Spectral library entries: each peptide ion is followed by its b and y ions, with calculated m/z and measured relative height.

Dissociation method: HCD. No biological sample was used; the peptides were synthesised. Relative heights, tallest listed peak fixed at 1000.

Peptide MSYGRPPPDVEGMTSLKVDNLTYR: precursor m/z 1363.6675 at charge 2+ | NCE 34
    175.119  329 <y1>
    338.182  52 <y2>
    439.230  70 <y3>
    552.314  67 <y4>
    666.357  1000 <y5>
    781.384  41 <y6>
    880.452  71 <y7>

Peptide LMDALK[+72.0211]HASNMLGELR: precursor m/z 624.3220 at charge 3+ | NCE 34
    175.119  466 <y1>
    209.126  44 <y3++>
    245.132  155 <b2>
    288.203  554 <y2>
    360.159  131 <b3>
    417.246  102 <y3>
    431.196  58 <b4>
    474.267  484 <y4>
    564.285  434 <y10++>
    587.351  304 <y5>
    664.343  362 <y11++>
    718.392  154 <y6>
    720.885  98 <y12++>
    756.404  151 <y13++>
    813.917  585 <y14++>
    832.435  192 <y7>
    879.437  215 <y15++>
    919.467  762 <y8>
    990.504  1000 <y9>
    1127.563  998 <y10>
    1153.567  85 <b10>
    1327.679  191 <y11>

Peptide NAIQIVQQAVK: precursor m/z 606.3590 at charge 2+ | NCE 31
    147.113  357 <y1>
    186.087  1000 <b2>
    246.181  86 <y2>
    299.171  655 <b3>
    317.218  88 <y3>
    427.230  132 <b4>
    445.277  77 <y4>
    457.277  40 <y8++>
    513.819  38 <y9++>
    573.336  107 <y5>
    639.382  94 <b6>
    672.404  381 <y6>
    767.441  30 <b7>
    785.488  481 <y7>
    913.547  481 <y8>
    1026.631  163 <y9>
    1065.605  6 <b10>

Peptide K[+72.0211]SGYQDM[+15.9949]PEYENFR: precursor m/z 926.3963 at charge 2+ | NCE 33
    175.119  144 <y1>
    288.155  224 <b2>
    322.187  63 <y2>
    345.177  284 <b3>
    436.230  180 <y3>
    477.719  23 <y7++>
    508.240  65 <b4>
    551.237  32 <y8++>
    565.273  167 <y4>
    728.336  224 <y5>
    751.326  44 <b6>
    857.379  67 <y6>
    954.432  1000 <y7>
    1101.467  141 <y8>
    1216.494  126 <y9>
    1287.520  39 <b10>
    1344.552  94 <y10>
    1564.637  42 <y12>
    1651.669  30 <y13>